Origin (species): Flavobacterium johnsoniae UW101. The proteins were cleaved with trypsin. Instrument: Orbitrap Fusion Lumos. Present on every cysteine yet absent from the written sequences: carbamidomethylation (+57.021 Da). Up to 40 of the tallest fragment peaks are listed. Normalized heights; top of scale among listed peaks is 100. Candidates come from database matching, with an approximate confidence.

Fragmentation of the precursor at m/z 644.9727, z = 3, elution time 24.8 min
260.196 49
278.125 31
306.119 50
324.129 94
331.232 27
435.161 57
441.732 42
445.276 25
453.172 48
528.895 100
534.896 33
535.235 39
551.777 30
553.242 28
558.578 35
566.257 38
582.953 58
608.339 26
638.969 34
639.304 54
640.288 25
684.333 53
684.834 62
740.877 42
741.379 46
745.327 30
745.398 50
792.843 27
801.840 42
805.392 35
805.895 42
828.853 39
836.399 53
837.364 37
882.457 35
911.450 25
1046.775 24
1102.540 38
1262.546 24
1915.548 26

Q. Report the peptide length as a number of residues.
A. 17 amino acid residues.

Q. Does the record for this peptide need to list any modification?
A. No modifications to list.

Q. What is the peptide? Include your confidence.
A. EGHEIAGHGYHHYNALK (0.99)

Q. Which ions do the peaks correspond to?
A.
mz,ion
324.13,b(3)
684.83,y(12) 2+ isotope
582.95,y(15) 3+
435.16,b(4)-H2O
639.30,parent-NH3 3+
684.33,y(12) 2+
745.40,y(6)
306.12,b(3)-H2O
260.20,y(2)
453.17,b(4)
741.38,y(13) 2+ isotope
740.88,y(13) 2+
441.73,y(7) 2+
801.84,b(14) 2+
805.90,y(14) 2+ isotope
828.85,b(15)-NH3 2+
1102.54,y(9)
566.26,b(5)
837.36,b(15) 2+
805.39,y(14) 2+
882.46,y(7)
638.97,parent-H2O 3+
551.78,y(9) 2+
331.23,y(3)
792.84,b(14)-H2O 2+
608.34,y(5)
445.28,y(4)